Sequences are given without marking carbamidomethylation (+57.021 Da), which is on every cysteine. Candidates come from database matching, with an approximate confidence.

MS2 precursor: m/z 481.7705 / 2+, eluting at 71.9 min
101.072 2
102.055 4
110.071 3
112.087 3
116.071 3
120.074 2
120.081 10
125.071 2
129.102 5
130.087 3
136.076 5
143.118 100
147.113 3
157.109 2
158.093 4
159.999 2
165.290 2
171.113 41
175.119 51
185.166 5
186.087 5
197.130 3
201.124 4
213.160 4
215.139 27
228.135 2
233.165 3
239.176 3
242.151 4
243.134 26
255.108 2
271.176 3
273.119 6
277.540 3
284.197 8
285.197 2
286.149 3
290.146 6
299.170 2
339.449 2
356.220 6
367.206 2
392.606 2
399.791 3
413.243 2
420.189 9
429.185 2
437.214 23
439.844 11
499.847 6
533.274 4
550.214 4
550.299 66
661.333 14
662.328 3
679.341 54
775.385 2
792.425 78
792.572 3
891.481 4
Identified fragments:
m/z 102.06: imm. E
m/z 112.09: imm. R-NH3
m/z 120.08: imm. F
m/z 143.12: a2
m/z 157.11: y1-H2O
m/z 158.09: y1-NH3
m/z 171.11: b2
m/z 175.12: y1
m/z 185.17: int. VL-CO
m/z 213.16: int. VL
m/z 215.14: int. LE-CO
m/z 243.13: int. LE
m/z 273.12: y2-NH3
m/z 284.20: b3
m/z 290.15: y2
m/z 356.22: int. LEL
m/z 413.24: b4
m/z 420.19: y3-NH3
m/z 437.21: y3
m/z 533.27: y4-NH3
m/z 550.30: y4
m/z 661.33: y5-H2O
m/z 679.34: y5
m/z 792.43: y6
Interpretation: AVLELFDR (99%)
Monoisotopic mass: 961.5233 Da; Precursor mass error: +3.3 ppm; Share of listed intensity explained: 83%; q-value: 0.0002; Organism: Homo sapiens; Observed mass: 961.526 Da; Order not shown by the fragments: A1-V2

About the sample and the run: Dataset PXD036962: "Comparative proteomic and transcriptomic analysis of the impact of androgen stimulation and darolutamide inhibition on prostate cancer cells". The sample under study is from Homo sapiens. Sample details: strain: VCaP; material: prostate cancer cell line. The protein sample was treated with trypsin for digestion. Fragmentation by HCD; spectra measured on Q Exactive Plus.